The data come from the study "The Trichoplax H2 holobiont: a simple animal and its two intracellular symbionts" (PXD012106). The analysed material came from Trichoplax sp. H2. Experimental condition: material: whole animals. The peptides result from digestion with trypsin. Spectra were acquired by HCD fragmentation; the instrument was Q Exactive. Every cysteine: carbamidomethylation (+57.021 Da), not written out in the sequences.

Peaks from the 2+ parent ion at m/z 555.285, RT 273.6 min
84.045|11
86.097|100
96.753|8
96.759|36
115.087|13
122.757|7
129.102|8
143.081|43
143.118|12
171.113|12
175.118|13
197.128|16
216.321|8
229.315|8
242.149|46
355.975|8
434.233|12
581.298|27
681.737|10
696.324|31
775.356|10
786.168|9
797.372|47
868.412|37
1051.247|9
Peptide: AAVATDFTTGR
Match probability: 0.99
Close rivals: none found
Molecular formula: C47H76N14O17
Bond coverage: 7 of 10
Measured neutral mass: 1108.555 Da
Stretches of unproven order: T8-G10
Identified fragments: 797.372: y7 | 242.149: b3 | 143.081: b2 | 868.412: y8 | 696.324: y6 | 581.298: y5 | 115.087: a2 | 175.118: y1 | 143.118: internal AV-CO | 171.113: internal AV | 434.233: y4